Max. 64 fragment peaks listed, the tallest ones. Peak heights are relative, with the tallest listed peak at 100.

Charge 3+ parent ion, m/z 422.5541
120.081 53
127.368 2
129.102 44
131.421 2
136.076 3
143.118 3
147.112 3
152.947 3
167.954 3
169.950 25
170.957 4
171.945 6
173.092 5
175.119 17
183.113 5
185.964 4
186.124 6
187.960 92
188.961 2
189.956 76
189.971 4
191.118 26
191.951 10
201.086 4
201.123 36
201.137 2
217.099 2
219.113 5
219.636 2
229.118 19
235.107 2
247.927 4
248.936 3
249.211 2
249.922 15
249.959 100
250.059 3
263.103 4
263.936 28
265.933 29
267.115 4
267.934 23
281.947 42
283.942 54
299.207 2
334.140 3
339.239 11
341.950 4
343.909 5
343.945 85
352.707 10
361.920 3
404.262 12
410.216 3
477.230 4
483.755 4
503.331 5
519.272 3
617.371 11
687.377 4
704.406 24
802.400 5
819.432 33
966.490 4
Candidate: VEAFDSNVTKR (confidence 0.99)
Modified residues: none
Intensity explained: 24%
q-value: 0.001
Protein: Ribosome associated membrane protein RAMP4, putative (PF3D7_0219400.1, Q8I655)
Observed mass: 1264.640 Da
Residues the ladder does not order: V1-E2, T9-K10
Peak assignments:
175.119,y1
404.262,y3
503.331,y4
617.371,y5
704.406,y6
352.707,y6 2+
819.432,y7
410.216,y7 2+
483.755,y8 2+
519.272,y9 2+
229.118,b2
687.377,y6-NH3
802.400,y7-NH3
201.123,a2
334.140,internal-AFD
120.081,imm. F

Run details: Species: Plasmodium falciparum 3D7. The sample: material: infected red blood cells, mid-trophozoite stage; genotype: PTP7-GFP endogenous tag; treatment: GFP-Trap pull-down of PTP7-GFP; time: mid-trophozoite stage; medium: RPMI 1640 with human serum and AlbuMAX II, human red blood cells; extract: co-immunoprecipitation eluate (GFP-Trap). Digested with trypsin. Data acquired on Q Exactive HF.